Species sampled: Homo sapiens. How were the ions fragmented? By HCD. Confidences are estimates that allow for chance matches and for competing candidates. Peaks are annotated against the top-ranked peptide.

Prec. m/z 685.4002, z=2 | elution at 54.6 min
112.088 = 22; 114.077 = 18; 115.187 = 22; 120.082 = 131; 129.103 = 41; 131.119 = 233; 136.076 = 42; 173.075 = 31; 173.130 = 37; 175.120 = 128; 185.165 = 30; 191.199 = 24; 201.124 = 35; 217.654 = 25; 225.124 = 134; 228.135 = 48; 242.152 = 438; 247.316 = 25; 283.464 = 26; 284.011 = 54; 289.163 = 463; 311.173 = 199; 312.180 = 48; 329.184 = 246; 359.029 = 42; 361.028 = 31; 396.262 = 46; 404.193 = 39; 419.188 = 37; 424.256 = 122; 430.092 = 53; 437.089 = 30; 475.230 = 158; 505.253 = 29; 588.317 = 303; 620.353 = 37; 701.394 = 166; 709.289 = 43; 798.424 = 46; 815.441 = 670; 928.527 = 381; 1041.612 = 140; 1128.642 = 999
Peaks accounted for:
| m/z | ion |
|---|---|
| 112.088 | R-NH3 immonium |
| 173.130 | int SL-CO |
| 175.120 | y1+ |
| 201.124 | int SL |
| 225.124 | b2-NH3+ |
| 228.135 | int IN |
| 242.152 | b2+ |
| 289.163 | y2+ |
| 311.173 | b3-H2O+ |
| 329.184 | b3+ |
| 404.193 | y3+ |
| 424.256 | b4-H2O+ |
| 475.230 | y4+ |
| 588.317 | y5+ |
| 701.394 | y6+ |
| 798.424 | y7-NH3+ |
| 815.441 | y7+ |
| 928.527 | y8+ |
| 1041.612 | y9+ |
| 1128.642 | y10+ |
Candidates, best first:
1. IQSLINLLADNR, probability 0.99
PTMs: none
Monoisotopic mass: 1368.7725 Da
Precursor error: +9.7 ppm
Intensity explained: 81%
Bonds covered: 10 of 11
Protein: Nuclear receptor coactivator 5 (NCOA5, Q9HCD5)
Position in protein: 342-353
Species: Homo sapiens
Measured neutral mass: 1368.786 Da